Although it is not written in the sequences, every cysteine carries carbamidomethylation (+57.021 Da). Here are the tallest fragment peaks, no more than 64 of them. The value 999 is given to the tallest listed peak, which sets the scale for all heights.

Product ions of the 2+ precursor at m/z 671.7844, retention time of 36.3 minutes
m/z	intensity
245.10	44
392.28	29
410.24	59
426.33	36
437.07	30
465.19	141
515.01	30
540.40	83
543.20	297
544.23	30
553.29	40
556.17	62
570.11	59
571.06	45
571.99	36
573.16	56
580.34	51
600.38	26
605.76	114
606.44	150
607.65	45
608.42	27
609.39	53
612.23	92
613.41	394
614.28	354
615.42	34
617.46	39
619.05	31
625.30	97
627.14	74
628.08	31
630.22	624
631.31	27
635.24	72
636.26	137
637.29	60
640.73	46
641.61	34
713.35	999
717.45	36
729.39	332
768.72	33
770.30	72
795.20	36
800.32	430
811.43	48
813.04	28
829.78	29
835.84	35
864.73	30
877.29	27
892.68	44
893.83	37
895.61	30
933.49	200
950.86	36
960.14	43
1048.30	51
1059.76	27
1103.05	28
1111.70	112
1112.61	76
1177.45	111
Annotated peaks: 713.35 b7; 630.22 y5; 800.32 y7; 729.39 y6; 543.20 b5; 933.49 b9; 1177.45 b11; 612.23 y5-H2O; 770.30 b8; 410.24 y3; 573.16 y4; 544.23 b5 isotope; 631.31 y5 isotope
Match: CDPGLAVGYDEF
Conf.: 99%
Theoretical neutral mass: 1341.5547 Da
Matched intensity: 50%
Organism: Homo sapiens
Specificity: one end was not made by the enzyme
Order not shown by the fragments: C1-L5, D10-E11

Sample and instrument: Material from Homo sapiens was analysed. Sample details: material: plasma; extract: pull-down eluate, SDS-PAGE gel band, trypsin and chymotrypsin in-gel digest; fraction: gel spot 35. Peptides were generated by digestion with chymotrypsin. For these measurements the instrument was LTQ Orbitrap and fragmentation was done by CID. Fragments were measured at unit resolution, so match them within 0.5 m/z.